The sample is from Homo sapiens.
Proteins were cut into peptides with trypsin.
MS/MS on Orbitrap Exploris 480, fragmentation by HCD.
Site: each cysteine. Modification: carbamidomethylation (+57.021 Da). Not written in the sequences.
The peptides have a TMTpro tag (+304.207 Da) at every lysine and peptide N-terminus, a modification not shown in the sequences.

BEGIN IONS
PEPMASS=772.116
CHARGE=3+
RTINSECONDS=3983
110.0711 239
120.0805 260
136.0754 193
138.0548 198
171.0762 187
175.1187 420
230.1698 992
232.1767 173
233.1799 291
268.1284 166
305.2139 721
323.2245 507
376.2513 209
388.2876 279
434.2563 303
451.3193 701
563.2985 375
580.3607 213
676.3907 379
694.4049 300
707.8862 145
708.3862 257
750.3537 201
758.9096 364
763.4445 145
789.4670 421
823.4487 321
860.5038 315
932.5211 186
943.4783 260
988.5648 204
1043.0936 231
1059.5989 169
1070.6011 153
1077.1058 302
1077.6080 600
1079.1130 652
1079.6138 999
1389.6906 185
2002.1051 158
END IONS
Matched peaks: cleaved tag at 305.2139, b1+ at 434.2563, y1+ at 451.3193, b2+ at 563.2985, y2+ at 580.3607, y3-H2O+ at 676.3907, y3+ at 694.4049, y8++ at 763.4445, b4+ at 789.4670, y4+ at 823.4487, b5+ at 860.5038, b11++ at 932.5211, b6+ at 988.5648, b7+ at 1059.5989
Best candidate: EEILAQAKENEK
Confidence: very strong, 99%
Molecular formula: C83[13C]21H175N19[15N]6O32
Calculated mass: 2313.3362 Da
Explained intensity: 36%
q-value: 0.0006
Species: Homo sapiens